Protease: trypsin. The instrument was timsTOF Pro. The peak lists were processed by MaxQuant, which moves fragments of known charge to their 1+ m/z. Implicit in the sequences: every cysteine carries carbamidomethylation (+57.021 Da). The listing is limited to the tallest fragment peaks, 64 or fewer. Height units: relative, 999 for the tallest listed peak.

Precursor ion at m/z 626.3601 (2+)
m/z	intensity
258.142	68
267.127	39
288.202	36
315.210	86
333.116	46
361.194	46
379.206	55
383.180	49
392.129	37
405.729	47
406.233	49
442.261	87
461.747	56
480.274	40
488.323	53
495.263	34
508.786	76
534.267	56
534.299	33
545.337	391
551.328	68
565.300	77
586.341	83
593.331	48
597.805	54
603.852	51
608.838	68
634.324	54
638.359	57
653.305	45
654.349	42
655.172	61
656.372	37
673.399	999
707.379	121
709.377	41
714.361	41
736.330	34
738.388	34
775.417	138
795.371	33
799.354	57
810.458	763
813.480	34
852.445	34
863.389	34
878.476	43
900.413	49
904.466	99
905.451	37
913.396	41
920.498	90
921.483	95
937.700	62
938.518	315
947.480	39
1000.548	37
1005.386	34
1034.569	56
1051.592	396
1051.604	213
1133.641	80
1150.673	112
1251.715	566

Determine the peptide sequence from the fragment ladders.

For the precursor at m/z 626.3601 in charge state 2+, the neutral mass is 1250.706 Da.

Take water plus a proton (19.018) as the start and read the y series from the C-terminus:
y2 288.202: +269.184 = possibly L/I + R
y4 488.323: +200.121 = possibly L/I + S, or T + V
y5 545.337: +57.014 = G
y6 673.399: +128.062 = Q
y7 810.458: +137.059 = H
y8 938.518: +128.060 = Q
y9 1051.604: +113.086 = L/I
y10 1150.673: +99.069 = V
From the end of the y ladder to the whole peptide (MH+): 101.04 = T

The b ladder begins at 1.007 (a proton) and is read from the N-terminus:
b(n) 442.261: +441.254 = a gap, not read here
b(n) 707.379: +265.118 = possibly H + Q

Reading, N- to C-terminus: TVLQHQG{200.121}{269.184} (unresolved stretches are given as masses). Any L could be I.

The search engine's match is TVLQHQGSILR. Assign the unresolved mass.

The gap of 200.121 is SI, calculated 200.116.
The gap of 269.184 is LR, calculated 269.185.
Its calculated mass is 1250.710 Da, and the precursor gives 1250.706.

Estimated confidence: 0.99
Interpreted peaks: 288.202 -> y2, 488.323 -> y4, 545.337 -> y5, 673.399 -> y6, 810.458 -> y7, 405.729 -> y7²⁺, 938.518 -> y8, 1051.604 -> y9, 1150.673 -> y10, 442.261 -> b4, 707.379 -> b6, 656.372 -> y6-NH3, 920.498 -> y8-H2O, 921.483 -> y8-NH3, 1034.569 -> y9-NH3, 1133.641 -> y10-NH3, 947.480 -> b9-NH3, 1251.715 -> precursor, 379.206 -> internal LQH, 406.233 -> y7²⁺ 13C